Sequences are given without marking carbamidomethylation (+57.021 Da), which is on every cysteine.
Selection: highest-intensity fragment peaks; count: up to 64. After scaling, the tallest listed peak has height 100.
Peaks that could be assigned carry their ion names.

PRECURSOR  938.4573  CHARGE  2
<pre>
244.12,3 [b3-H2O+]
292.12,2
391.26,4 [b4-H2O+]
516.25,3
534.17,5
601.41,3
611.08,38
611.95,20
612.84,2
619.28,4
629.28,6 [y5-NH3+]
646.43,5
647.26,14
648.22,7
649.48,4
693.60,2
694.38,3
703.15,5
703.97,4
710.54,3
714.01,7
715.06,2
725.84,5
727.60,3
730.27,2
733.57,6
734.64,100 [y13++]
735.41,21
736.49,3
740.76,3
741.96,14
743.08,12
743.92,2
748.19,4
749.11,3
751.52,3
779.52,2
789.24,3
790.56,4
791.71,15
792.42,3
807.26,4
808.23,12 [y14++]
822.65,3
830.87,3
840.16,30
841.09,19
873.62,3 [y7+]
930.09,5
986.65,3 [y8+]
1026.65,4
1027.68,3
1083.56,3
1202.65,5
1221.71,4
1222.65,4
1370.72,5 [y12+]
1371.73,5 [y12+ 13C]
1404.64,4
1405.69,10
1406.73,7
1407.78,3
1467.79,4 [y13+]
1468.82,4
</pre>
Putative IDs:
- SSSFPPASELNLQQDQK - probable, 85%
Molecular formula: C80H126N22O30; Theoretical neutral mass: 1874.9010 Da; Mass error: -0.5 ppm; Bond coverage: 5 of 16; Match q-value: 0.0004; Source protein: Lysine-specific demethylase 9 (RSBN1, Q5VWQ0); Location: 757-773; Precursor neutral mass: 1874.900 Da; Residues the ladder does not order: P6-E9, N11-K17

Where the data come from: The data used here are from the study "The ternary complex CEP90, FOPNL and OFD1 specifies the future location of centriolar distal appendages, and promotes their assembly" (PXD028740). Sample: Homo sapiens. Conditions of this sample: strain: HEK293 Flp-In T-REx; material: centrosome-nucleus complexes; extract: streptavidin pull-down (BioID). The peptides result from digestion with trypsin. The measurements used Orbitrap Fusion as the mass spectrometer and CID for fragmentation. Fragment tolerance: 0.5 m/z.